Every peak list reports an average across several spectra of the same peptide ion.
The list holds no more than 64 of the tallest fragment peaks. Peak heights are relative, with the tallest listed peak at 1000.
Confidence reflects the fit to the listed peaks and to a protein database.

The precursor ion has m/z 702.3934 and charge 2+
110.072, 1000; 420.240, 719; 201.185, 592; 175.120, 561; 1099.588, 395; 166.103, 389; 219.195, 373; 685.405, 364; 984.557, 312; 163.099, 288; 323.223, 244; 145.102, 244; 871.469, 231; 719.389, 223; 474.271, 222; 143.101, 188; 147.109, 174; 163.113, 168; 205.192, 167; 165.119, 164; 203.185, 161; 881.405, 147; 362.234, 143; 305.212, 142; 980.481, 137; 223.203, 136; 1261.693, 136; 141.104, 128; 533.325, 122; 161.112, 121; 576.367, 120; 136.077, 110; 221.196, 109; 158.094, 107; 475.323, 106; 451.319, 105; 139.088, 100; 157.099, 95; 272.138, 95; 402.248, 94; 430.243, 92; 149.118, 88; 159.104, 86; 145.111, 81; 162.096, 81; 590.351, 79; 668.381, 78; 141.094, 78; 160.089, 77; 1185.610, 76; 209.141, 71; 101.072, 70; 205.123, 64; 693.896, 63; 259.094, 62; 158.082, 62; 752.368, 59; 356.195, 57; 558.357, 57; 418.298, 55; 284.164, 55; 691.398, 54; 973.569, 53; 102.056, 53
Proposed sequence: (itraq8)-DIGEPSVLNR
Confidence in the match: 0.99
Modifications: an iTRAQ 8-plex tag on the N-terminus | Species: Escherichia coli | Residues the ladder does not order: P5-V7, L8-N9
Peak labels: 175.12 is y1, 402.25 is y3, 685.41 is y6, 871.47 is y8, 984.56 is y9, 420.24 is b1, 533.33 is b2, 590.35 is b3, 719.39 is b4, 158.09 is y1-NH3, 272.14 is y2-NH3, 668.38 is y6-NH3, 691.40 is a4, 693.90 is parent-NH3 2+, 284.16 is int. PSV, 102.06 is E immonium, 305.21 is whole tag

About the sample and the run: The sample analysed here came from Escherichia coli. Dissociation method: HCD.